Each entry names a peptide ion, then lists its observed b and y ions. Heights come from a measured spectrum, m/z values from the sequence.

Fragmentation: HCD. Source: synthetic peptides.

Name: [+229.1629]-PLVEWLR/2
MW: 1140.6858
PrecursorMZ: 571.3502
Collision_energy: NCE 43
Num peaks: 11
175.119 91 y1
288.203 8 y2
327.223 3 b1
440.307 41 b2
474.282 42 y3
539.375 40 b3
603.325 10 y4
668.418 100 b4
702.393 10 y5
815.477 9 y6
854.497 19 b5

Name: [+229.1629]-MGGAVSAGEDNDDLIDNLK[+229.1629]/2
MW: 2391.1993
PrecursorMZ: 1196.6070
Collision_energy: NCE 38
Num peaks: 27
361.211 38 b1
376.276 82 y1
418.232 17 b2
475.254 36 b3
489.360 32 y2
546.291 95 b4
603.403 100 y3
645.359 71 b5
718.430 48 y4
732.391 42 b6
803.428 22 b7
831.514 15 y5
860.450 12 b8
944.598 23 y6
989.492 15 b9
1059.625 16 y7
1104.519 28 b10
1174.652 5 y8
1218.562 6 b11
1288.695 10 y9
1333.589 13 b12
1403.722 4 y10
1448.616 31 b13
1561.700 4 b14
1589.786 8 y12
1747.855 3 y14
1789.811 5 b16

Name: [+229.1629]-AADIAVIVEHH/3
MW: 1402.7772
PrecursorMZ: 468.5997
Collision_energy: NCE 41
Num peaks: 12
156.077 44 y1
293.136 12 y2
301.207 6 b1
372.244 7 b2
422.178 6 y3
487.271 100 b3
521.247 9 y4
600.355 34 b4
634.331 5 y5
671.393 28 b5
733.399 1 y6
770.461 4 b6

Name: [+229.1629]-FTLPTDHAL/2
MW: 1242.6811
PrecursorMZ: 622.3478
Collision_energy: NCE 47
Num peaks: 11
132.102 5 y1
203.139 1 y2
340.198 5 y3
377.239 57 b1
478.286 100 b2
521.282 2 b7++
591.370 69 b3
653.325 1 y6
688.423 2 b4
789.471 4 b5
904.498 23 b6

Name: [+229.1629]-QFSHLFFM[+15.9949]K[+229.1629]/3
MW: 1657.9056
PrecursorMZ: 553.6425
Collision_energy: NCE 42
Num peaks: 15
120.081 30 Imm-F
262.159 2 y2++
335.693 4 y3++
358.229 32 b1
365.198 77 b4++
376.276 35 y1
421.740 15 b5++
495.274 2 b6++
505.297 36 b2
523.311 12 y2
592.329 100 b3
670.380 8 y3
729.388 28 b4
817.448 3 y4
842.472 2 b5

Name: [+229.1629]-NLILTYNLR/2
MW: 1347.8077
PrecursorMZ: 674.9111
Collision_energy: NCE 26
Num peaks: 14
175.119 99 y1
288.203 15 y2
344.213 84 b1
457.297 91 b2
565.309 18 y4
570.381 99 b3
683.465 82 b4
779.441 100 y6
784.513 55 b5
892.525 97 y7
947.576 26 b6
1005.609 72 y8
1061.619 83 b7
1174.703 60 b8

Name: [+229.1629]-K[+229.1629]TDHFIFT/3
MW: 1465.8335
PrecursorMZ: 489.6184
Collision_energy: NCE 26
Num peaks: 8
120.066 3 y1
267.134 17 y2
402.255 14 b3++
470.784 76 b4++
544.319 100 b5++
600.861 72 b6++
674.395 8 b7++
803.503 1 b3